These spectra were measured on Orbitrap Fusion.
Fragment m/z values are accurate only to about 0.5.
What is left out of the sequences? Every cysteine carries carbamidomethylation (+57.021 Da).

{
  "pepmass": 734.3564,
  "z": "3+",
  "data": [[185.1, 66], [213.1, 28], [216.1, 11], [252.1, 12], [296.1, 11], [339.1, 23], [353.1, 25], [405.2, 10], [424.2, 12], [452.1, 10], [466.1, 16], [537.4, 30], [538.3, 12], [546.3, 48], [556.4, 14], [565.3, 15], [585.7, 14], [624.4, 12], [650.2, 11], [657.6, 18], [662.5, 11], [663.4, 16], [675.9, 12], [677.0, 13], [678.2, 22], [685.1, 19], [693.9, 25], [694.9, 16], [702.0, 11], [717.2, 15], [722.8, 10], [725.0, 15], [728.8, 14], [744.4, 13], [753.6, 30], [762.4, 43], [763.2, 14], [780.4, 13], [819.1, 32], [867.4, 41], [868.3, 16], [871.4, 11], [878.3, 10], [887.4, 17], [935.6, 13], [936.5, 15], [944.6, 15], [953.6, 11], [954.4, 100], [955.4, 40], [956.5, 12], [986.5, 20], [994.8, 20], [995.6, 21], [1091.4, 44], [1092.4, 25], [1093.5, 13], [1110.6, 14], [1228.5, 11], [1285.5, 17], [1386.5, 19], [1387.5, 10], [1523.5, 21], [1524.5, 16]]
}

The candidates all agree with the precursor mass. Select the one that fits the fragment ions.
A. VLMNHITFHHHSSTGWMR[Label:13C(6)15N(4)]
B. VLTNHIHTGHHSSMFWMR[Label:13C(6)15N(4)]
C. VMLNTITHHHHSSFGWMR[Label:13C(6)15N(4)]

Pick B, VLTNHIHTGHHSSMFWMR[Label:13C(6)15N(4)].

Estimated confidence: 0.99
Peak identities: y1 at 185.1, b2 at 213.1, b3-H2O at 296.1, y13+++ or y8++ at 546.3, b5 at 565.3, b11++ at 624.4, y11++ at 693.9, y12++ at 762.4, y5 at 780.4, y13++ at 819.1, y6 at 867.4, y6 M+1 at 868.3, y14-H2O++ at 878.3, y14++ at 887.4, y15++ at 944.6, y7 at 954.4, y7 M+1 at 955.4, y16++ at 994.8, y8 at 1091.4, y8 M+1 at 1092.4, b10 at 1110.6, y9 at 1228.5, y10 at 1285.5, y11 at 1386.5, y11 M+1 at 1387.5, y12 at 1523.5, y12 M+1 at 1524.5